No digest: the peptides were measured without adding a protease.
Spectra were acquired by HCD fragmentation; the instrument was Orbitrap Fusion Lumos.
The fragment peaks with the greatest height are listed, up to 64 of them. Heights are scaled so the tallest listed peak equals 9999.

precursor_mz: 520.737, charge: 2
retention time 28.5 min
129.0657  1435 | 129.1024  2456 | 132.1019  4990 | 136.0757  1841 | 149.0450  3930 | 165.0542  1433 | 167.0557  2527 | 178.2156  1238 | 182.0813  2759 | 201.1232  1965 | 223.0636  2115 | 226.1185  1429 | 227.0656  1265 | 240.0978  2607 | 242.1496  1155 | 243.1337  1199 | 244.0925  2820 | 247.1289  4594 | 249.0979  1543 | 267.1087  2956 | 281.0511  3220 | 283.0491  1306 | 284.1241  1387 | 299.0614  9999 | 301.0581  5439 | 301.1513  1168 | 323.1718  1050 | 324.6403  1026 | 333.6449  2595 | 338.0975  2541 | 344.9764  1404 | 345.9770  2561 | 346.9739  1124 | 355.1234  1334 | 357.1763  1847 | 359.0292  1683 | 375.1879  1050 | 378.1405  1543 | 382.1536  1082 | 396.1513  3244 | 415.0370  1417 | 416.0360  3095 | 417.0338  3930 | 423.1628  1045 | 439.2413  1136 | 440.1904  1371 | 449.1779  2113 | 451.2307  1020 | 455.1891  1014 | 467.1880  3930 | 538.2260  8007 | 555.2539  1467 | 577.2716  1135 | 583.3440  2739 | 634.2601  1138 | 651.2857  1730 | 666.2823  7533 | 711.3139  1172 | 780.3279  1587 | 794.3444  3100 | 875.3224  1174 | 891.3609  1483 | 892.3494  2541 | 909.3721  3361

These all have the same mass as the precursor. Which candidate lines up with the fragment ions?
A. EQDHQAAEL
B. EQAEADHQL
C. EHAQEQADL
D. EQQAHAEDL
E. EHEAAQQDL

Candidate E: EHEAAQQDL. The b and y ion matches total 4 for A, 3 for B, 6 for C, 5 for D and 12 for E.

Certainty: 0.99
Fragment assignments: 132.10 is y1, 247.13 is y2, 249.10 is b2-H2O, 267.11 is b2, 324.64 is b6-H2O 2+, 333.64 is b6 2+, 357.18 is y3-H2O, 375.19 is y3, 378.14 is b3-H2O, 396.15 is b3, 449.18 is b4-H2O, 455.19 is b8 2+, 467.19 is b4, 538.23 is b5, 666.28 is b6, 794.34 is b7, 891.36 is b8-H2O, 892.35 is b8-NH3, 909.37 is b8